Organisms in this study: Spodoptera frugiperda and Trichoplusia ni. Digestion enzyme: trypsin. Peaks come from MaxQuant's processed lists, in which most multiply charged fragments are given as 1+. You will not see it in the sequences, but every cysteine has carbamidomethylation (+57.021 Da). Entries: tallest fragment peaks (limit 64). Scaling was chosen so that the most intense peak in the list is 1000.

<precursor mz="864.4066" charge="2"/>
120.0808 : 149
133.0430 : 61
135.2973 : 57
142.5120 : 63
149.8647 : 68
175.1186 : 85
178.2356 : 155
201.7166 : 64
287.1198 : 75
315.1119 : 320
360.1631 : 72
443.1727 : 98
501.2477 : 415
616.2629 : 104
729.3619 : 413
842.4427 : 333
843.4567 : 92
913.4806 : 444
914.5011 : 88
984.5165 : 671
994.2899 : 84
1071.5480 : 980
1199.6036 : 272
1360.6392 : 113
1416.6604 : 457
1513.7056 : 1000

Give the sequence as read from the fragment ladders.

Precursor: m/z 864.4066; charge: 2+; neutral mass: 1726.799 Da.

Reading from the C-terminal end, the y series starts at water plus a proton (19.018):
y1 175.1186: +156.1008 = R
y3 501.2477: +326.1291 = a mass that would fit Y + Y
y4 616.2629: +115.0152 = D
y5 729.3619: +113.0990 = L/I
y6 842.4427: +113.0808 = L/I
y7 913.4806: +71.0379 = A
y8 984.5165: +71.0359 = A
y9 1071.5480: +87.0315 = S
y10 1199.6036: +128.0556 = Q
y12 1416.6604: +217.0568 = a gap that may be C(+57.02) + G (this step gives no order)
y13 1513.7056: +97.0452 = P
Remainder from the last y ion to MH+: 214.10 = a gap that may be D + V (this step gives no order)

The steps fix (214.10 Da)P(217.0568 Da)QSAALLD(326.1291 Da)R, where a mass stands for residues that they leave open. I and L are not distinguished.

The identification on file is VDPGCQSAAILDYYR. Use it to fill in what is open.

- VD: calculated 214.095, observed 214.10
- GC(+57.02): calculated 217.052, observed 217.0568
- YY: calculated 326.127, observed 326.1291
Calculated mass 1726.798 Da; observed 1726.799 Da.

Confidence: 99%
Assigned peaks: 175.1186 is y_1; 501.2477 is y_3; 616.2629 is y_4; 729.3619 is y_5; 842.4427 is y_6; 913.4806 is y_7; 984.5165 is y_8; 1071.5480 is y_9; 1199.6036 is y_10; 1416.6604 is y_12; 1513.7056 is y_13; 315.1119 is internal-PGC; 443.1727 is internal-PGCQ; 133.0430 is Imm-C(cam)